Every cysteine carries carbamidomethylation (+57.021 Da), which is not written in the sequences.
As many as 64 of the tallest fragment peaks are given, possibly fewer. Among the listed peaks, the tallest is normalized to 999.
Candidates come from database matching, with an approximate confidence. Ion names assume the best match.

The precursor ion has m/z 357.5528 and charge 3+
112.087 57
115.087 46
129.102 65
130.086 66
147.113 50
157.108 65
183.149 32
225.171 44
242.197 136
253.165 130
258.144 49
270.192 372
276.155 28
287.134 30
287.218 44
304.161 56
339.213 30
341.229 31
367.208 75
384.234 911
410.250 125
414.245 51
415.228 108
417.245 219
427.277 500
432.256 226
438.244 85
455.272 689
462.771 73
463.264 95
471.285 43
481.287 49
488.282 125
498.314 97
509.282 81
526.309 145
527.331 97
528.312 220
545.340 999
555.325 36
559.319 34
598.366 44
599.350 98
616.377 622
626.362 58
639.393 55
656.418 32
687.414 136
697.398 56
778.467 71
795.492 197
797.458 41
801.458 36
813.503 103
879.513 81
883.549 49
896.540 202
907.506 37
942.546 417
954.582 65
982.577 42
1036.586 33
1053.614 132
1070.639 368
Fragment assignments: imm(R-NH3) 112.087, y1-H2O 129.102, y1-NH3 130.086, y1 147.113, a2 242.197, b2-NH3 253.165, y2-H2O 258.144, b2 270.192, y2 276.155, internal-ALR 341.229, b3-NH3 367.208, b3 384.234, y3-H2O 414.245, y3-NH3 415.228, a4 427.277, y3 432.256, b4-NH3 438.244, b4 455.272, b8(2+) 462.771, a5 498.314, b5-NH3 509.282, b5 526.309, y4-H2O 527.331, y4-NH3 528.312, y4 545.340, y5-H2O 598.366, y5-NH3 599.350, y5 616.377, b6 639.393, y6 687.414, b7-NH3 778.467, b7 795.492, y7 801.458, b8-NH3 907.506, prec 1070.639
Putative peptide: RLNAALREK
Chance of being right: 0.99
Next best: none
Modified residues: none | Theoretical neutral mass: 1069.6356 Da | Precursor mass error: +0.9 ppm | Intensity explained: 75% | Cleavages seen: 7 of 8 | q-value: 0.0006 | Source protein: Hyaluronan mediated motility receptor (HMMR, O75330) | Location: 118-126 | Taxon: Homo sapiens | Observed mass: 1069.637 Da | Residues the ladder does not order: R1-L2

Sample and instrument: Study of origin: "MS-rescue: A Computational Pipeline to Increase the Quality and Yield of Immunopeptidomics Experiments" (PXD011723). The sample was prepared from Homo sapiens. Prep note: protease digestion skipped. Data acquired on Orbitrap Fusion Lumos.